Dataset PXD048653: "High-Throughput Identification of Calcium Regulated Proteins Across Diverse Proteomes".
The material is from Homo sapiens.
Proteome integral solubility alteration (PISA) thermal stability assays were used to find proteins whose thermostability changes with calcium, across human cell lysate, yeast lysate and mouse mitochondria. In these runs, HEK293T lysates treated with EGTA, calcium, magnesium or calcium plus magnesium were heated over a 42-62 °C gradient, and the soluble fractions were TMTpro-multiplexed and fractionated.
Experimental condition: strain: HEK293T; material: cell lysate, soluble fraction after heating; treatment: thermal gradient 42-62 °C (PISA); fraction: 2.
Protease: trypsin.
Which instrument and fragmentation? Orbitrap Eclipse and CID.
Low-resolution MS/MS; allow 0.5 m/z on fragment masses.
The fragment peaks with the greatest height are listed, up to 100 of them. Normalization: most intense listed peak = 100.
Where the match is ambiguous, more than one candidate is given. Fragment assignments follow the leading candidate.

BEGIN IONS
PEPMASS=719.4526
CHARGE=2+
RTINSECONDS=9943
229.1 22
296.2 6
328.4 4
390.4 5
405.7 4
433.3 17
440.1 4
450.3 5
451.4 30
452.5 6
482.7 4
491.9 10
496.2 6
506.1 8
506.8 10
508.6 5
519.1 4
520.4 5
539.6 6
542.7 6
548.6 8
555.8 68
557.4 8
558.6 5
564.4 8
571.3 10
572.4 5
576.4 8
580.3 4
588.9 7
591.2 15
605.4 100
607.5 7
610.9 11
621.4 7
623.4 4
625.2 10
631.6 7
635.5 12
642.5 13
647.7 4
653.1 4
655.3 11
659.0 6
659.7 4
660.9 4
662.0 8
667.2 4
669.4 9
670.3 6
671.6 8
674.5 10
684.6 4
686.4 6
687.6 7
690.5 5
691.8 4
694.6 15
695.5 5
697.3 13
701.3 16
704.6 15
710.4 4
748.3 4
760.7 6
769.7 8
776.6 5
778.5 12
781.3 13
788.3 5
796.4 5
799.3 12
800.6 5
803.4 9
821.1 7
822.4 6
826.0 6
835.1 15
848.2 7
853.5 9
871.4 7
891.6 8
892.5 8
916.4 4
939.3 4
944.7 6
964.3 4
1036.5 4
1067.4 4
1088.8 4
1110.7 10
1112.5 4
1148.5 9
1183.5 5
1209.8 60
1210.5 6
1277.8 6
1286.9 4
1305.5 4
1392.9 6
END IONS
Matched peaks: 229.1 -> y2, 328.4 -> y3, 555.8 -> y5, 669.4 -> b4, 1110.7 -> b8, 1209.8 -> b9
Putative peptide: (+304.21)-GPLPTLQVVPL [0.90]
Mods: a TMTpro tag on the N-terminus | Formula: C62[13C]7H117N13[15N]2O17 | Calculated mass: 1436.8927 Da | Backbone bonds with an ion: 4 of 10 | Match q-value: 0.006 | Protein: E3 ubiquitin ligase TRAF3IP2 (TRAF3IP2, O43734) | Protein's organism: Homo sapiens | Precursor neutral mass: 1436.891 Da | Stretches of unproven order: G1-P4, T5-L6, Q7-V8, P10-L11